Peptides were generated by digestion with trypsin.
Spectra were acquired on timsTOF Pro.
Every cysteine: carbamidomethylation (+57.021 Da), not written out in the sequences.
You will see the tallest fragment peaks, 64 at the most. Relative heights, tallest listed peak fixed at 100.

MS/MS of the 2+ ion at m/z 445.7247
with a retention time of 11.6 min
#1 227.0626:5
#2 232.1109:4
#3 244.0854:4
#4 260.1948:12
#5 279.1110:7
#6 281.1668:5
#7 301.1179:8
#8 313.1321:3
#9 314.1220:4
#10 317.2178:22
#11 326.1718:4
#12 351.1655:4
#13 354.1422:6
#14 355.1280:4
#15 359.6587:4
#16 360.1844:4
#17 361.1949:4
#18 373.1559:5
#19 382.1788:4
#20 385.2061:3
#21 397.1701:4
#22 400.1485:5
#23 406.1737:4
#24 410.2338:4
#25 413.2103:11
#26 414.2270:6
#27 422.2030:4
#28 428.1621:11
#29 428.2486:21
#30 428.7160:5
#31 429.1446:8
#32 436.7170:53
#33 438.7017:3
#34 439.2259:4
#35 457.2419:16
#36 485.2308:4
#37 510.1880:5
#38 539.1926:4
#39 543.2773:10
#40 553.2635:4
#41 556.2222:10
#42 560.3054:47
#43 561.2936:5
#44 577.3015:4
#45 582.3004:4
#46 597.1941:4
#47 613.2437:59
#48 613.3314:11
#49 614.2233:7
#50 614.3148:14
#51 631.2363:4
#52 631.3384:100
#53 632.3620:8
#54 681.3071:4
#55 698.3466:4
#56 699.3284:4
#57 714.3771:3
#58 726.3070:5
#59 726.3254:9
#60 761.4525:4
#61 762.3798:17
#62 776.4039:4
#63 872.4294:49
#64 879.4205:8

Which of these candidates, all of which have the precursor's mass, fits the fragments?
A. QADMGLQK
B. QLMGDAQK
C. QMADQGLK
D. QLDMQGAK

QMADQGLK, candidate C.

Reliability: firm
Annotation:
mz,ion
232.1109,a2
260.1948,y2
313.1321,b3-18
317.2178,y3
428.1621,b4-18
428.2486,y4-17
429.1446,b4-17
436.7170,precursor-18^2
543.2773,y5-17
556.2222,b5-18
560.3054,y5
613.2437,b6-18
613.3314,y6-18
614.2233,b6-17
614.3148,y6-17
631.3384,y6
726.3254,b7-18
762.3798,y7